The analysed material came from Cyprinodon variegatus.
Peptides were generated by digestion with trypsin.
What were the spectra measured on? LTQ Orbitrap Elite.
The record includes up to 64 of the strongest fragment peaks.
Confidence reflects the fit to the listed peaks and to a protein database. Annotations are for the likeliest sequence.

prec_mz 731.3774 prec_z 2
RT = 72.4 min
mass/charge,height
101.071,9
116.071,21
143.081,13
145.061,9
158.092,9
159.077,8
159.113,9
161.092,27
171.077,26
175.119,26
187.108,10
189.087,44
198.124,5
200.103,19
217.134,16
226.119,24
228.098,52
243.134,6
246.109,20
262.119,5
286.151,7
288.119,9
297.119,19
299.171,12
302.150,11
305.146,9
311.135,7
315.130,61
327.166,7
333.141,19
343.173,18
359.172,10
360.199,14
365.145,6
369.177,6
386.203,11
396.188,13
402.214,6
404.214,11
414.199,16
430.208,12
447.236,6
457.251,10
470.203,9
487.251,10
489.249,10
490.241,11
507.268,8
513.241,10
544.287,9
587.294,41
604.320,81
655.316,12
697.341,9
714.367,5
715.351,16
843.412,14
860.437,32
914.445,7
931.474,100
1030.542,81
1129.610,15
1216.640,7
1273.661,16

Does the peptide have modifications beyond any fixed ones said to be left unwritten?
No modifications to list.

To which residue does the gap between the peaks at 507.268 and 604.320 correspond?
The distance between the peaks is 97.052, which fits the residue mass of proline (P), 97.053.

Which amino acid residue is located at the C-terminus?
R = arginine.

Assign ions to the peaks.
175.12 y1 +R; 360.20 y4 +GGA; 507.27 y5 +F; 604.32 y6 +P; 860.44 y8 +QQ; 931.47 y9 +A; 1030.54 y10 +V; 1129.61 y11 +V; 1216.64 y12 +S; 1273.66 y13 +G; 189.09 b2 +ST; 246.11 b3 +G; 333.14 b4 +S; 158.09 y1-NH3; 286.15 y3-NH3; 343.17 y4-NH3; 490.24 y5-NH3; 587.29 y6-NH3; 715.35 y7-NH3; 843.41 y8-NH3; 914.45 y9-NH3; 171.08 b2-H2O; 228.10 b3-H2O; 315.13 b4-H2O; 414.20 b5-H2O; 161.09 a2; 305.15 a4; 145.06 int(GS); 159.08 int(TG); 159.11 int(SV-CO); 187.11 int(SV); 198.12 int(QP-CO); 200.10 int(AQ); 226.12 int(QP); 262.12 int(FGG); 299.17 int(VAQ); 302.15 int(PFG); 359.17 int(PFGG); 430.21 int(QPFG); 101.07 imm. Q

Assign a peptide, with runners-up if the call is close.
{"STGSVVAQQPFGGAR": "99%"}

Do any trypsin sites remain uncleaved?
The peptide contains none.

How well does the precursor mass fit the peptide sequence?
The error is +2.1 ppm, given a calculated m/z of 731.3759.

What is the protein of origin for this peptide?
Multifunctional fusion protein (A0A3Q2EDG7), residues 503 to 517; the same sequence is also encoded elsewhere (other genes: 1).

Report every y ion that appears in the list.
y1, y4, y5, y6, y8, y9, y10, y11, y12 and y13.